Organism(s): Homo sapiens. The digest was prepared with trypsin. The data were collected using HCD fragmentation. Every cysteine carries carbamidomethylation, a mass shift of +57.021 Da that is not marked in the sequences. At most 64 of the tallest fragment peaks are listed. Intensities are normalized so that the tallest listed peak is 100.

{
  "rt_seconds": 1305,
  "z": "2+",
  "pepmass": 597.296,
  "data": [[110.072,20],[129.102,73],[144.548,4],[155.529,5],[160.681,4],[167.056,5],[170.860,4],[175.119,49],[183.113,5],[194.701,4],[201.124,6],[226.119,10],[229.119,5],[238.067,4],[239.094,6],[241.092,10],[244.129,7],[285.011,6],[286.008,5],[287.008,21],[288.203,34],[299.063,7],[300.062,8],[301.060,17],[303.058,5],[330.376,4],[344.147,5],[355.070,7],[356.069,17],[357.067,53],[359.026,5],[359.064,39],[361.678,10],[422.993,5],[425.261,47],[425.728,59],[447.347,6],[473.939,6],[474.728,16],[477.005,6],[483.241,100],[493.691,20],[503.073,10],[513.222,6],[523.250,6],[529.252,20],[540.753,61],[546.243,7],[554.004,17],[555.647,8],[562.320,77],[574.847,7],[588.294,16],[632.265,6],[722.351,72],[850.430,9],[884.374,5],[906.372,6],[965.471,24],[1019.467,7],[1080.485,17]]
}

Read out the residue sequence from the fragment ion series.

In neutral form, the 2+ precursor at m/z 597.296 has a mass of 1192.577 Da.

y series, C-terminal residue first, counted from water plus a proton (19.018):
y1 175.119: +156.101 = R
y2 288.203: +113.084 = L/I
y3 425.261: +137.058 = H
y4 562.320: +137.059 = H
y5 722.351: +160.031 = C(+57.02)
y6 850.430: +128.079 = K
y7 965.471: +115.041 = D
y8 1080.485: +115.014 = D
Remainder from the last y ion to MH+: 113.10 = L/I

Start at 1.007 (a proton) and follow the b series from the N-terminus:
b2 229.119: +228.112 = a gap (could be D + L/I, or E + V, or M + P, in either order)
b3 344.147: +115.028 = D
b5 632.265: +288.118 = a gap (could be C(+57.02) + K, in either order)
b7 906.372: +274.107 = tentatively H + H
b8 1019.467: +113.095 = L/I
Last b -> MH+ - H2O (whole peptide): 156.11 = R

IDDKCHHLR is the matched peptide, and its calculated mass is 1192.577 Da. Telling L from I takes more than these masses.

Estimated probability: 0.99
Labelled peaks: {"H immonium": 110.072, "y1+": 175.119, "a2+": 201.124, "b2+": 229.119, "internal DK": 244.129, "y2+": 288.203, "b3+": 344.147, "y5++": 361.678, "y3+": 425.261, "y6++": 425.728, "y7-NH3++": 474.728, "y7++": 483.241, "y8++": 540.753, "y4+": 562.320, "precursor-H2O++": 588.294, "b5+": 632.265, "y5+": 722.351, "y6+": 850.430, "b7+": 906.372, "y7+": 965.471, "b8+": 1019.467, "y8+": 1080.485}